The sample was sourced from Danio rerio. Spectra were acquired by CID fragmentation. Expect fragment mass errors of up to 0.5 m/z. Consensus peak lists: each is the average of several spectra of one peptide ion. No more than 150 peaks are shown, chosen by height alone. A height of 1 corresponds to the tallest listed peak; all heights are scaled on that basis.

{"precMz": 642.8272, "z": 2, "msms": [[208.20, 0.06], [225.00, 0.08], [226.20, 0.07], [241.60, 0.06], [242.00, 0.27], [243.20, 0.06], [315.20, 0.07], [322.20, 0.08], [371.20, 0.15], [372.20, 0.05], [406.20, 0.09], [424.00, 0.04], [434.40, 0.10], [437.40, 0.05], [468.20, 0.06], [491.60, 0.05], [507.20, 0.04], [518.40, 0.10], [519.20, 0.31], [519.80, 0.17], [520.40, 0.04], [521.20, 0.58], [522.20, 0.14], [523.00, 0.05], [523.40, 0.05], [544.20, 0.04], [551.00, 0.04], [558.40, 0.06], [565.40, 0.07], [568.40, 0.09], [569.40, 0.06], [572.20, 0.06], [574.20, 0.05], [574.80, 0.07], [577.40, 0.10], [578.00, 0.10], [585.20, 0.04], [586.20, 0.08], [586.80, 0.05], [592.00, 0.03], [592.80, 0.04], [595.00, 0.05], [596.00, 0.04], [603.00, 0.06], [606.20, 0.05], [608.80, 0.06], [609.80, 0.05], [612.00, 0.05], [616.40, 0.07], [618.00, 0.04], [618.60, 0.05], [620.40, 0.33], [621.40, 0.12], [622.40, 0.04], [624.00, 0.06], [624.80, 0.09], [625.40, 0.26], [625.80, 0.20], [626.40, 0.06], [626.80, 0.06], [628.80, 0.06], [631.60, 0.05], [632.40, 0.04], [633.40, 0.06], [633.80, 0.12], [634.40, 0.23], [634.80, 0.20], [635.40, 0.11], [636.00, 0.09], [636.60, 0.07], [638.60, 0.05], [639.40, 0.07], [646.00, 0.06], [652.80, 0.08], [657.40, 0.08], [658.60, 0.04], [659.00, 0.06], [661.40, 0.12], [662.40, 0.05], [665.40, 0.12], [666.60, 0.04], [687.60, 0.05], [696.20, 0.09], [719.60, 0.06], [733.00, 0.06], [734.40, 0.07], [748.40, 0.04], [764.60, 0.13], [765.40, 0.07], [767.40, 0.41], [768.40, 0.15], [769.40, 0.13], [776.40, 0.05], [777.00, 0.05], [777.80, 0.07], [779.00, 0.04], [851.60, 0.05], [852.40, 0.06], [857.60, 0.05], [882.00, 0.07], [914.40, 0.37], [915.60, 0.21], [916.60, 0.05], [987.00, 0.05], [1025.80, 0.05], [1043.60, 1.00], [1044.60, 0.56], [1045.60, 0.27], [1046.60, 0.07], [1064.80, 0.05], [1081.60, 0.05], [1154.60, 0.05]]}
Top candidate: LQEFFVSTEGK (secure, 99%)
Modified residues: none
Calculated mass: 1283.6398 Da
From protein: 5'-deoxynucleotidase HDDC2 (hddc2, Q1LUI2)
Protein positions: 151-161
Organism: Danio rerio
Fragment ions:
| m/z | ion |
|---|---|
| 242.00 | b2 |
| 315.20 | y3-H2O |
| 371.20 | b3 |
| 372.20 | b3 13C |
| 434.40 | y4 |
| 518.40 | b4 |
| 521.20 | y5 |
| 522.20 | y5 13C |
| 577.40 | y10-H2O(2+) |
| 586.20 | y10(2+) |
| 620.40 | y6 |
| 621.40 | y6 13C |
| 633.80 | parent-H2O(2+) |
| 665.40 | b5 |
| 666.60 | b5 13C |
| 764.60 | b6 |
| 765.40 | b6 13C |
| 767.40 | y7 |
| 768.40 | y7 13C |
| 914.40 | y8 |
| 915.60 | y8 13C |
| 1043.60 | y9 |
| 1044.60 | y9 13C |
| 1081.60 | b9 |